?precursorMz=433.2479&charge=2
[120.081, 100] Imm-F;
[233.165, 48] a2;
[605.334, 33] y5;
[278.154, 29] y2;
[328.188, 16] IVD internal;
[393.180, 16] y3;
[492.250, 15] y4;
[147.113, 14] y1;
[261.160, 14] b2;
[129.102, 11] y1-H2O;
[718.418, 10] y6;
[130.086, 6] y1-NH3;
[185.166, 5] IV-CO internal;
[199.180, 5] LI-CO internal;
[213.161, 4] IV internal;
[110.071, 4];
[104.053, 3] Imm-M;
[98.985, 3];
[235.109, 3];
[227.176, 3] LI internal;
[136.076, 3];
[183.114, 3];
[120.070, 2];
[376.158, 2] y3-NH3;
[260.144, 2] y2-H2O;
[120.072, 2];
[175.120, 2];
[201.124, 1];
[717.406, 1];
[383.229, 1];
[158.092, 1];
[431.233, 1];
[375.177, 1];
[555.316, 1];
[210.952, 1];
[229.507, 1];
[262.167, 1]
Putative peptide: FLIVDMK - 99%
PTMs: none
Chemical formula: C41H68N8O10S
Explained intensity: 91%
Backbone bonds with an ion: 6 of 6
Residues whose order the peaks leave open: none

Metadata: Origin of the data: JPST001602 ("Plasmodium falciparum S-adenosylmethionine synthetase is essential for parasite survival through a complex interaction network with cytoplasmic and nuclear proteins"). The study characterises S-adenosylmethionine synthetase (PfSAMS) of Plasmodium falciparum with a conditional knockdown and proximity-dependent biotin identification (BioID). Parasite lines expressing PfSAMS fused to GFP-BirA were biotin-labelled, and biotinylated proteins from schizonts or gametocytes were enriched on streptavidin and compared with controls to define the PfSAMS interaction network. Proteolysis was carried out with trypsin. Peptide fragmentation: HCD.